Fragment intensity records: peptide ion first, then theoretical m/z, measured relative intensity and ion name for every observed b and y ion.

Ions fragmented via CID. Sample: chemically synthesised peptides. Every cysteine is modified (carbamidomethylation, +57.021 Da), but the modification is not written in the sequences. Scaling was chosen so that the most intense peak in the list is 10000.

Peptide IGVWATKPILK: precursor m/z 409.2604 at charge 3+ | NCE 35
147.113[53] (y1);
171.113[205] (b2);
187.144[8] (y3(2+));
235.670[83] (y4(2+));
260.197[49] (y2);
270.181[74] (b3);
350.242[39] (y6(2+));
373.281[49] (y3);
385.760[112] (y7(2+));
427.250[55] (b8(2+));
456.261[46] (b4);
470.334[339] (y4);
478.800[758] (y8(2+));
527.298[49] (b5);
528.334[2189] (y9(2+));
540.334[83] (b10(2+));
556.845[10000] (y10(2+));
598.429[54] (y5);
628.345[42] (b6);
699.476[56] (y6);
756.440[20] (b7);
770.513[71] (y7);
853.493[7] (b8);
956.593[18] (y8);
966.577[25] (b9)

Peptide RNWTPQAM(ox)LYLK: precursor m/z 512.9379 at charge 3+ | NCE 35
147.113[250] (y1);
212.134[331] (y3(2+));
229.119[320] (b3(2+));
260.197[1282] (y2);
271.151[625] (b2);
279.643[959] (b4(2+));
328.169[395] (b5(2+));
342.193[389] (y5(2+));
377.712[1006] (y6(2+));
392.198[2512] (b6(2+));
423.260[4758] (y3);
427.717[1641] (b7(2+));
457.231[5566] (b3);
490.268[10000] (y8(2+));
501.235[7739] (b8(2+));
536.344[874] (y4);
558.278[8223] (b4);
633.831[1085] (y10(2+));
639.308[2485] (b10(2+));
655.331[1038] (b5);
683.380[1813] (y5);
690.853[486] (y11(2+));
695.850[6392] (b11(2+));
754.417[3457] (y6);
783.390[1370] (b6);
854.427[233] (b7);
882.475[608] (y7);
979.528[1007] (y8);
1001.462[25] (b8);
1114.546[13] (b9)

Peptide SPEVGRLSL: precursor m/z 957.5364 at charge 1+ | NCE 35
314.135[491] (b3);
332.218[73] (y3);
413.203[390] (b4);
470.225[251] (b5);
488.319[218] (y4);
545.341[552] (y5);
626.326[3486] (b6);
644.409[10000] (y6);
739.410[991] (b7);
773.452[3843] (y7);
826.442[2430] (b8);
870.504[638] (y8)

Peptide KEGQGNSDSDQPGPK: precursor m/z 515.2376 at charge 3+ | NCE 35
147.113[233] (y1);
158.087[63] (b3(2+));
199.624[429] (y4(2+));
222.116[105] (b4(2+));
244.166[525] (y2);
258.145[507] (b2);
263.653[251] (y5(2+));
301.187[559] (y3);
307.648[452] (b6(2+));
315.166[226] (b3);
321.166[440] (y6(2+));
351.164[1245] (b7(2+));
364.682[2869] (y7(2+));
398.240[5532] (y4);
408.678[10000] (b8(2+));
422.196[1161] (y8(2+));
443.225[4729] (b4);
452.194[2800] (b9(2+));
465.712[5425] (y9(2+));
500.246[5181] (b5);
509.707[8296] (b10(2+));
522.733[682] (y10(2+));
526.298[2385] (y5);
551.244[1332] (y11(2+));
573.737[3928] (b11(2+));
614.289[1827] (b6);
615.273[1459] (y12(2+));
622.263[616] (b12(2+));
641.325[5347] (y6);
643.784[1150] (y13(2+));
650.774[1512] (b13(2+));
699.300[1353] (b14(2+));
701.321[1151] (b7);
708.305[281] (y14(2+));
728.357[8389] (y7);
816.348[1334] (b8);
843.384[1801] (y8);
903.380[136] (b9);
930.416[505] (y9);
1018.407[295] (b10)

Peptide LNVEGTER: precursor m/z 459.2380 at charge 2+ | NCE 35
175.119[1135] (y1);
228.134[6948] (b2);
296.140[68] (y5(2+));
304.162[400] (y2);
327.203[2866] (b3);
345.674[697] (y6(2+));
402.696[499] (y7(2+));
405.209[618] (y3);
462.231[65] (y4);
513.267[128] (b5);
591.273[7676] (y5);
614.314[153] (b6);
690.342[10000] (y6);
743.357[307] (b7);
804.385[746] (y7)

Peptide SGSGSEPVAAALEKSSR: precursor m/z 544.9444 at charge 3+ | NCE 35
175.095[33] (y3(2+));
175.119[33] (y1);
232.093[469] (b3);
239.143[67] (y4(2+));
262.151[17] (y2);
289.114[222] (b4);
303.664[26] (y5(2+));
349.183[140] (y3);
360.206[86] (y6(2+));
376.146[344] (b5);
395.725[137] (y7(2+));
431.243[99] (y8(2+));
466.762[225] (y9(2+));
477.278[140] (y4);
505.189[616] (b6);
516.296[372] (y10(2+));
564.822[6748] (y11(2+));
606.321[77] (y5);
629.344[4023] (y12(2+));
672.859[3936] (y13(2+));
686.341[46] (b15(2+));
701.310[10000] (b8);
701.370[10000] (y14(2+));
719.405[62] (y6);
729.857[8] (b16(2+));
744.886[5596] (y15(2+));
772.347[14] (b9);
773.397[479] (y16(2+));
790.442[26] (y7);
843.384[35] (b10);
861.479[19] (y8);
914.421[44] (b11);
932.516[6] (y9);
1156.548[20] (b13)

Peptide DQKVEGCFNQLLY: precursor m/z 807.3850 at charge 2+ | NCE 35
244.093[185] (b2);
295.165[671] (y2);
329.164[152] (b6(2+));
372.188[689] (b3);
408.249[241] (y3);
409.179[46] (b7(2+));
471.256[1192] (b4);
482.713[42] (b8(2+));
536.308[297] (y4);
539.735[173] (b9(2+));
600.299[2273] (b5);
603.764[334] (b10(2+));
650.351[565] (y5);
657.320[529] (b6);
660.306[2209] (b11(2+));
685.842[593] (y11(2+));
716.848[10000] (b12(2+));
749.872[385] (y12(2+));
797.419[65] (y6);
817.351[1434] (b7);
957.450[350] (y7);
964.419[1329] (b8);
1014.471[1859] (y8);
1078.462[717] (b9);
1143.514[1392] (y9);
1206.521[1081] (b10);
1242.582[602] (y10);
1319.605[2510] (b11);
1370.677[428] (y11);
1432.689[97] (b12);
1498.736[2] (y12)

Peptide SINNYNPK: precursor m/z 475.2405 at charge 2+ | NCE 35
147.113[62] (y1);
201.123[2333] (b2);
244.166[896] (y2);
315.166[334] (b3);
358.208[1161] (y3);
375.182[1237] (y6(2+));
429.209[461] (b4);
431.725[178] (y7(2+));
521.272[974] (y4);
592.273[457] (b5);
635.315[1024] (y5);
706.315[488] (b6);
749.358[10000] (y6);
803.368[29] (b7);
862.442[8] (y7)

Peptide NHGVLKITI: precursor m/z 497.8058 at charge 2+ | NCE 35
233.150[3716] (y2);
252.109[6836] (b2);
261.145[50] (b5(2+));
294.210[91] (y5(2+));
309.131[1135] (b3);
325.193[206] (b6(2+));
346.234[596] (y3);
381.735[1119] (b7(2+));
408.199[2349] (b4);
432.259[6602] (b8(2+));
440.784[6138] (y8(2+));
474.329[1973] (y4);
521.283[2052] (b5);
587.413[2363] (y5);
649.378[2001] (b6);
686.481[995] (y6);
743.503[10000] (y7);
762.462[3462] (b7);
863.510[692] (b8)

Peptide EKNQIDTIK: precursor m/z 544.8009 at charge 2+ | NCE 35
258.145[920] (b2);
260.197[967] (y2);
295.181[71] (y5(2+));
307.169[32] (b5(2+));
359.211[215] (y6(2+));
361.245[7070] (y3);
364.682[66] (b6(2+));
372.188[754] (b3);
415.206[32] (b7(2+));
476.271[5098] (y4);
480.280[3843] (y8(2+));
500.246[958] (b4);
589.356[3049] (y5);
613.330[516] (b5);
717.414[1957] (y6);
728.357[4143] (b6);
829.405[457] (b7);
831.457[10000] (y7);
942.489[2057] (b8);
959.552[159] (y8)